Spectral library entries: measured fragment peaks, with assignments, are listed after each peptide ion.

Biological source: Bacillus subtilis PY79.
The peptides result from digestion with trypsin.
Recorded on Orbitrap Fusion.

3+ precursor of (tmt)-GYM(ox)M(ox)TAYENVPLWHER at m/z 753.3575
110.07  131 = Imm-H
136.08  313 = Imm-Y
175.12  127 = y1
183.15  103
230.17  362 = tag ion
259.27  999
324.15  95 = int WH
376.28  172
422.26  103 = a2
433.30  146
441.22  93 = y3
450.26  224 = b2
472.30  179
533.29  93 = b3-CH4SO
585.38  109
597.29  503 = b3
627.30  209 = y4
649.37  139
680.33  115 = b4-CH4SO
686.43  107
689.42  92
740.39  147 = y5
744.33  177 = b4
763.37  250
773.46  100
781.38  157 = b5-CH4SO
801.35  84
820.41  114 = y6-NH3
827.37  358 = b5-H2O
837.44  892 = y6
845.38  165 = b5
847.38  99
852.42  200 = b6-CH4SO
898.41  109 = b6-H2O
916.41  226 = b6
936.51  77 = y7
1050.55  132 = y8
1179.59  104 = y9
1194.57  78
1342.66  101 = y10
P(correct): 99%

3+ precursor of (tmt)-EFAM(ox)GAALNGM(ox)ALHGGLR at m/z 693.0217
110.07  147 = Imm-H
175.12  59 = y1
178.23  80
230.17  277 = tag ion
248.18  280
259.27  999
273.21  71
276.17  62
345.20  487
376.28  173
402.25  85 = y4
506.28  68 = b2
539.30  114 = y5
539.34  145
577.32  265 = b3
678.33  209
709.45  195
717.38  103 = b5-CH4SO
723.43  62 = y7
724.36  160 = b4
749.37  109
760.42  66
781.38  274 = b5
788.42  102 = b6-CH4SO
798.37  64
848.44  106
852.41  111 = b6
859.45  122 = b7-CH4SO
863.49  139 = y9-CH4SO
916.53  55
923.45  108 = b7
927.41  117
971.54  64
978.52  308
1026.48  96
1042.58  295
1091.60  67
1157.61  78
1211.62  56
1228.64  384
P(correct): 99%

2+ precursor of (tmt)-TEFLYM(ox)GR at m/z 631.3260
100.09  22
136.08  66 = Imm-Y
158.09  45 = y1-NH3
175.12  53 = y1
176.16  29
216.12  22
230.17  93 = tag ion
232.14  35 = y2
248.18  21
258.12  33
259.27  440
273.14  38
298.15  35
303.22  24 = a1
331.22  40 = b1
429.22  32
432.27  29 = a2
435.20  24
460.26  123 = b2
461.22  21
478.24  23 = y4-CH4SO
577.32  24
579.34  88 = a3
591.33  30 = y5-CH4SO
607.33  229 = b3
692.42  64 = a4
720.42  262 = b4
738.40  90 = y6-CH4SO
855.48  203 = a5
867.44  66 = y7-CH4SO
883.48  117 = b5
966.52  27 = b6-CH4SO
968.49  66
995.49  21
1022.50  68
1039.52  460
1127.57  49
1179.64  38
1197.65  999
1261.65  40 = precursor
P(correct): 99%